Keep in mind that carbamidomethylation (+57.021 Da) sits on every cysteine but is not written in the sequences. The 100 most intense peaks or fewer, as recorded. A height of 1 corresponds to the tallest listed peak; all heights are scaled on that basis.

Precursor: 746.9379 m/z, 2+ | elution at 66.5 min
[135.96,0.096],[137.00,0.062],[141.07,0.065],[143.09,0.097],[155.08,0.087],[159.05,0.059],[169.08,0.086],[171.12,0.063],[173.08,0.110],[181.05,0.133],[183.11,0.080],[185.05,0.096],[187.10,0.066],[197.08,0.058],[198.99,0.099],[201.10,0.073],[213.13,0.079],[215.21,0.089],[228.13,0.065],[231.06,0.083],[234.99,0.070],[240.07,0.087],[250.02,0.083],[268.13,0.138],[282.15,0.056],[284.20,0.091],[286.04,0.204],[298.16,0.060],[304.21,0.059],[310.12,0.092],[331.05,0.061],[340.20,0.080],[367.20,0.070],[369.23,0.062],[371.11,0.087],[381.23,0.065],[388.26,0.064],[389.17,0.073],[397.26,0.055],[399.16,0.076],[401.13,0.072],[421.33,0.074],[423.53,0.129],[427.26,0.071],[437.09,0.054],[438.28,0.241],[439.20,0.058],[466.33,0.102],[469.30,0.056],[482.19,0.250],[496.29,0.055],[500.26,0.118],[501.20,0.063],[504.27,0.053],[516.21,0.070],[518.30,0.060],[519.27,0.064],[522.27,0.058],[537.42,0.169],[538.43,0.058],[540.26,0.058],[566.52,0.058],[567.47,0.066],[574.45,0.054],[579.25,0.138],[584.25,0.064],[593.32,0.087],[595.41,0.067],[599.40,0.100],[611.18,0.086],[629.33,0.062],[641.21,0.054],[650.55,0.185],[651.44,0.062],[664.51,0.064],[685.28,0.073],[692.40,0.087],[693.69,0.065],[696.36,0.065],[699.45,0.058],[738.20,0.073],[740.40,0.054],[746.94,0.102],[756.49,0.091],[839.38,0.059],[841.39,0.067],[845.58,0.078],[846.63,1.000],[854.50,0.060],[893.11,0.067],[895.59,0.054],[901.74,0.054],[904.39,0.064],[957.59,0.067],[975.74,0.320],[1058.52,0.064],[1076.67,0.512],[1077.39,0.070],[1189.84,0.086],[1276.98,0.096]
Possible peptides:
1) ESSLTEPVIVGLLK(+8.01), probability 0.99
Mods: a heavy SILAC label on K14
Chemical formula: C61[13C]6H117N13[15N]2O22
Share of listed intensity explained: 41%
Backbone bonds with an ion: 11 of 13
Species: Homo sapiens
Order taken from the database: E1-S2, P7-V8
Annotation:
- 155.08: y1
- 198.99: b2-H2O
- 268.13: y2
- 286.04: b3-H2O
- 304.21: b3
- 381.23: y3
- 389.17: a4
- 399.16: b4-H2O
- 421.33: y4-NH3
- 438.28: y4
- 439.20: y4 13C
- 500.26: b5-H2O
- 518.30: b5
- 537.42: y5
- 538.43: y5 13C
- 629.33: b6-H2O
- 650.55: y6
- 651.44: y6 13C
- 846.63: y8
- 957.59: y9-H2O
- 975.74: y9
- 1076.67: y10
- 1189.84: y11
- 1276.98: y12

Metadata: Organism: Homo sapiens. Sample conditions: strain: HEK293 Flp-In T-REx; material: whole cell lysate; medium: SILAC DMEM high glucose with 10% dialyzed FBS; time: 72 h after siRNA transfection; silac mix: TRABD siRNA versus non-targeting siRNA. Enzyme: trypsin. Spectra were recorded on Orbitrap Ascend using HCD fragmentation. Fragment tolerance: 0.5 m/z.